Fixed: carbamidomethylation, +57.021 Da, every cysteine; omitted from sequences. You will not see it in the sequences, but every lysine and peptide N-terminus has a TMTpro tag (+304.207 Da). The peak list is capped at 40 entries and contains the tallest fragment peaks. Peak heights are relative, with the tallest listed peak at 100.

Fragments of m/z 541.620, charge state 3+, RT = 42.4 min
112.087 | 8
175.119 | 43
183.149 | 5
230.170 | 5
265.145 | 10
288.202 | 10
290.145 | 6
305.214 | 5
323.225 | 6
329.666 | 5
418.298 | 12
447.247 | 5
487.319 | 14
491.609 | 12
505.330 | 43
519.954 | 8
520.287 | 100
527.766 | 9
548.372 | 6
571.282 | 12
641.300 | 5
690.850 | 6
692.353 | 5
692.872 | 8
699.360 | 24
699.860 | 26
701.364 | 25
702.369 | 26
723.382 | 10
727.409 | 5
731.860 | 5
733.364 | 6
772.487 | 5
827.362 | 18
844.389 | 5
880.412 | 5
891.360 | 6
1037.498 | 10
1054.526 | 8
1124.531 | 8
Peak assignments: 175.119 = y1, 290.145 = y2, 418.298 = b1, 505.330 = b2, 772.487 = b5, 844.389 = y7-CH4SO, 891.360 = y7-NH3, 1054.526 = y9-CH4SO, 487.319 = b2-H2O, 520.287 = prec-CH4SO^3, 112.087 = Imm-R-NH3, 305.214 = intact tag
Peptide: LSPLGEEM(ox)RDR
Certainty: 99%
Mods: oxidation on M8 | Calculated monoisotopic mass: 1621.8418 Da | Share of listed intensity explained: 47% | Backbone bonds with an ion: 5 of 10 | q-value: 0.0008 | Protein match: Apolipoprotein A-I (APOA1, P02647) | Location: 165-175 | Species: Homo sapiens

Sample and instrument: The sample comes from Homo sapiens. Protein cleavage by trypsin. The instrument in this experiment was Orbitrap Exploris 480; ions were fragmented by HCD.